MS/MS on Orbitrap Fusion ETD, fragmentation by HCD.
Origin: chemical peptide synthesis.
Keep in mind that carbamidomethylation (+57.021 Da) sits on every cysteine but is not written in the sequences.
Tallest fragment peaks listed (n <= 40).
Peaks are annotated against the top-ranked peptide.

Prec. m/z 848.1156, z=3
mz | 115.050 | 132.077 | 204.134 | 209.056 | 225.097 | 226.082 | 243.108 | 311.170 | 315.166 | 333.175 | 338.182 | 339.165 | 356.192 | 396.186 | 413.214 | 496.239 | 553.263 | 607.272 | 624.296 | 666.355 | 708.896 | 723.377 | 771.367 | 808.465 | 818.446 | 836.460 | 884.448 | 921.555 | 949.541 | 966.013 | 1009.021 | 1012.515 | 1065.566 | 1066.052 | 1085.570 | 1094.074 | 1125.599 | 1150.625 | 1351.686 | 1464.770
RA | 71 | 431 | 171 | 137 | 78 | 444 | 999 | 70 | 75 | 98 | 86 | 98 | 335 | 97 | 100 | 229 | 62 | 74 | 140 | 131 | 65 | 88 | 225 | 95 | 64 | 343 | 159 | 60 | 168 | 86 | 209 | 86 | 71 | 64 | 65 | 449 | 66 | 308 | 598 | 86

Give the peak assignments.
* 204.134 = y2
* 225.097 = b2-H2O
* 226.082 = b2-NH3
* 243.108 = b2
* 315.166 = y3-H2O
* 333.175 = y3
* 338.182 = b3-H2O
* 339.165 = b3-NH3
* 356.192 = b3
* 396.186 = b4-NH3
* 413.214 = b4
* 496.239 = y4
* 607.272 = y5-NH3
* 624.296 = y5
* 771.367 = y6
* 836.460 = b8-H2O
* 884.448 = y7
* 1009.021 = y17++
* 1012.515 = y8
* 1065.566 = y18++
* 1066.052 = y18++ iso1
* 1085.570 = y19-NH3++
* 1094.074 = y19++
* 1125.599 = y9
* 1150.625 = y20++
* 1351.686 = y11
* 1464.770 = y12

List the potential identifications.
NQLGLSLQSHLPELQLFQYEGK
Probability: 0.99

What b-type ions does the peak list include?
b2, b3 and b4.

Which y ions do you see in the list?
y2, y3, y4, y5, y6, y7, y8, y9, y11, y12, y17, y18, y19 and y20.